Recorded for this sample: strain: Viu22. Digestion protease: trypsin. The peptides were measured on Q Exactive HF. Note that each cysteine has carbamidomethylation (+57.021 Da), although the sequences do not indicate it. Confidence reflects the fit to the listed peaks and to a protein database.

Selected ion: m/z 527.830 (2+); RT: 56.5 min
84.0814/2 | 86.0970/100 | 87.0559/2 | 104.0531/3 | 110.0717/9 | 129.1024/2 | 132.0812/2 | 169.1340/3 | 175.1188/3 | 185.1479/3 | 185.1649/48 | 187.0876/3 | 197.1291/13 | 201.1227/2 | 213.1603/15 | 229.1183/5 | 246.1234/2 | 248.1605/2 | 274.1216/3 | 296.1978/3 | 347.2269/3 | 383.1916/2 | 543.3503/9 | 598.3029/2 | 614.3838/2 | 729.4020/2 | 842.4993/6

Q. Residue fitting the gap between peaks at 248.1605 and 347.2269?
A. Here the gap is 99.0664, a match for valine (V) with its residue mass of 99.0684.

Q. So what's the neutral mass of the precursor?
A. 1053.645 Da; that is (m/z − 1.00728) times 2.

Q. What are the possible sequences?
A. IVLDAPVVTK
Probability: 0.99
Runners-up: n/a

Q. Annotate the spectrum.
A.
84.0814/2 imm(K-17) | 86.0970/100 imm(L/I) | 87.0559/2 none | 104.0531/3 none | 110.0717/9 none | 129.1024/2 y1-18 | 132.0812/2 none | 169.1340/3 internal PV-28 | 175.1188/3 none | 185.1479/3 none | 185.1649/48 a2 | 187.0876/3 none | 197.1291/13 internal PV | 201.1227/2 internal VT | 213.1603/15 b2 | 229.1183/5 internal LD | 246.1234/2 none | 248.1605/2 y2 | 274.1216/3 none | 296.1978/3 internal PVV | 347.2269/3 y3 | 383.1916/2 internal DAPV | 543.3503/9 y5 | 598.3029/2 none | 614.3838/2 y6 | 729.4020/2 none | 842.4993/6 y8

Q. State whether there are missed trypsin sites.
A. No.

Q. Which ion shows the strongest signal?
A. The signal at m/z 86.0970 corresponds to imm(L/I), namely the immonium ion of leucine or isoleucine.

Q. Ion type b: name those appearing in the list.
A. b2.